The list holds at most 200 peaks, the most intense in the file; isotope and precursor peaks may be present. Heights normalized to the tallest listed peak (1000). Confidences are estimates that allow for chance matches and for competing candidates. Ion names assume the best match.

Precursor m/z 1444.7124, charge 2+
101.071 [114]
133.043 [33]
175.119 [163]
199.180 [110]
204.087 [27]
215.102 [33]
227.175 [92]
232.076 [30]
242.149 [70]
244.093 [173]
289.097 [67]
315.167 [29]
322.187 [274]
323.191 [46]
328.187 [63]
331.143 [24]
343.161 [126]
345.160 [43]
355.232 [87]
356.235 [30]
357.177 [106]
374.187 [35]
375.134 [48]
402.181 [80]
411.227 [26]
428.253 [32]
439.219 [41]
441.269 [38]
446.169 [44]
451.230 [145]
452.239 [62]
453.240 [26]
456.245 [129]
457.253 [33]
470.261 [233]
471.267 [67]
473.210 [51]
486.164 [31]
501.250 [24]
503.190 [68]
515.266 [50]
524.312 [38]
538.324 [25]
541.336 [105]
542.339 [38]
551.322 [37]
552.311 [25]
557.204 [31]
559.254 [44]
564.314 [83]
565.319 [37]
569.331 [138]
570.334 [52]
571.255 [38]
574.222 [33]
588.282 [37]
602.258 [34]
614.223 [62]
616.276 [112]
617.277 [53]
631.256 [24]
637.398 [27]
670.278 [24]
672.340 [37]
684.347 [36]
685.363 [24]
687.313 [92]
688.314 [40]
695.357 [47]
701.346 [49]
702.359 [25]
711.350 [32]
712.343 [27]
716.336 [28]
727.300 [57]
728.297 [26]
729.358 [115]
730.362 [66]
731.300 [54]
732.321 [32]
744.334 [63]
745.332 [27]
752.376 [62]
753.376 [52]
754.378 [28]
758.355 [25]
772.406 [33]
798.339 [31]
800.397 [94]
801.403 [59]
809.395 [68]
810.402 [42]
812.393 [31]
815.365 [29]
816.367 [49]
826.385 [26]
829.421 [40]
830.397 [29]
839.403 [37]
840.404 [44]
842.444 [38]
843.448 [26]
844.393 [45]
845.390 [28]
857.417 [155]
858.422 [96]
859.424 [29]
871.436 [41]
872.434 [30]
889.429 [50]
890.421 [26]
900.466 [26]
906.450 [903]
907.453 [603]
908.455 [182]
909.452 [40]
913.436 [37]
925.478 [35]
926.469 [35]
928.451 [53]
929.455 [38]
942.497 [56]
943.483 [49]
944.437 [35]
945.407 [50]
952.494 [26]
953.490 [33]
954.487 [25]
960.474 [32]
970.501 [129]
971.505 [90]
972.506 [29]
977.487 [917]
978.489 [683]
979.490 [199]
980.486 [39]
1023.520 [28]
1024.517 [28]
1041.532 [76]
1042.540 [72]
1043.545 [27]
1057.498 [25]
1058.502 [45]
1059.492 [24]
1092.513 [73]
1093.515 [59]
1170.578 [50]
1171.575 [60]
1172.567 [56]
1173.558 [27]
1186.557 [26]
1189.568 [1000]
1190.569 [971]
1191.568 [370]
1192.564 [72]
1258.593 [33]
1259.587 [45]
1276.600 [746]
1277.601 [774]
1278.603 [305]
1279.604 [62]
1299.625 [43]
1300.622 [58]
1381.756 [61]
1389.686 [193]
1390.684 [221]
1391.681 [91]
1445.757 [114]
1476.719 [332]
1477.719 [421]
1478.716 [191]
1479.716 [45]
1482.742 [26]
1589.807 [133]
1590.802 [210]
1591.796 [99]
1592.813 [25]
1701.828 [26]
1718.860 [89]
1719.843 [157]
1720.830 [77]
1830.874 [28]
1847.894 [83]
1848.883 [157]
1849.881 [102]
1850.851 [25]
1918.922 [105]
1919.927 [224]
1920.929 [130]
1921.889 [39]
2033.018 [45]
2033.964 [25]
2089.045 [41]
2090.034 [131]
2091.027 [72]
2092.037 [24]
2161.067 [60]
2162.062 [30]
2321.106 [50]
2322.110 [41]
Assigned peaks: y1+ +R at 175.119, y2+ +F at 322.187, y3+ +E at 451.230, y4+ +I at 564.314, y5+ +M at 695.357, y6+ +G at 752.376, y7+ +G at 809.395, y8+ +P at 906.450, y9+ +A at 977.487, y10+ +D at 1092.513, y11+ +P at 1189.568, y12+ +S at 1276.600, y13+ +L at 1389.686, y14+ +S at 1476.719, y15+ +L at 1589.807, y17+ +EE at 1847.894, y18+ +A at 1918.922, y20+ +GL at 2089.045, b2+ +LL at 227.175, b3+ +Q at 355.232, b4+ +D at 470.261, b5+ +V at 569.331, b6+ +C(+57.02) at 729.358, b7+ +A at 800.397, b8+ +G at 857.417, b9+ +L at 970.501, b10+ +A at 1041.532, b11+ +E at 1170.578, b12+ +E at 1299.625, y8-NH3+ at 889.429, y12-H2O+ at 1258.593, y16-NH3+ at 1701.828, y17-NH3+ at 1830.874, b5-H2O+ at 551.322, b6-H2O+ at 711.350, b8-H2O+ at 839.403, b9-H2O+ at 952.494, b10-H2O+ at 1023.520, a2+ at 199.180, a5+ at 541.336, a7+ at 772.406, a8+ at 829.421, int DV at 215.102, int C(+57.02)A at 232.076, int LQ at 242.149, int QD at 244.093, int C(+57.02)AG at 289.097, int VC(+57.02)A at 331.143, int QDV at 343.161, int LQD at 357.177, int DVC(+57.02) at 375.134, int C(+57.02)AGL at 402.181, int DVC(+57.02)A at 446.169, int LQDV at 456.245, int QDVC(+57.02) at 503.190, imm. Q at 101.071, imm. C(cam) at 133.043, y2+ 13C at 323.191, b3+ 13C at 356.235, int LQDV 13C at 457.253, b4+ 13C at 471.267, a5+ 13C at 542.339, y4+ 13C at 565.319, b5+ 13C at 570.334, b6+ 13C at 730.362, y6+ 13C at 753.376, y6+ 13C2 at 754.378, b7+ 13C at 801.403, y7+ 13C at 810.402, b8+ 13C at 858.422, b8+ 13C2 at 859.424, y8+ 13C at 907.453, y8+ 13C2 at 908.455, y8+ 13C3 at 909.452, b9+ 13C at 971.505, b9+ 13C2 at 972.506, y9+ 13C at 978.489, y9+ 13C2 at 979.490, y9+ 13C3 at 980.486, b10-H2O+ 13C at 1024.517, b10+ 13C at 1042.540, b10+ 13C2 at 1043.545, y10+ 13C at 1093.515, b11+ 13C at 1171.575, y11+ 13C at 1190.569, y11+ 13C2 at 1191.568, y11+ 13C3 at 1192.564, y12-H2O+ 13C at 1259.587, y12+ 13C at 1277.601, y12+ 13C2 at 1278.603, y12+ 13C3 at 1279.604, b12+ 13C at 1300.622, y13+ 13C at 1390.684, y13+ 13C2 at 1391.681, y14+ 13C at 1477.719, y14+ 13C2 at 1478.716, y14+ 13C3 at 1479.716, y15+ 13C at 1590.802, y15+ 13C2 at 1591.796, y17+ 13C at 1848.883, y17+ 13C2 at 1849.881, y18+ 13C at 1919.927, y18+ 13C2 at 1920.929
Call: LLQDVC(+57.02)AGLAEELSLSPDAPGGMIEFR
ID confidence: 99%
Formula: C125H202N32O42S2 | Calculated monoisotopic mass: 2887.4096 Da | Error: +0.2 ppm | Backbone bonds with an ion: 25 of 26 | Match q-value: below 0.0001 | Residues the ladder does not order: none

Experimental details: Proteolysis was carried out with trypsin. Note that the instrument was Orbitrap Exploris 480.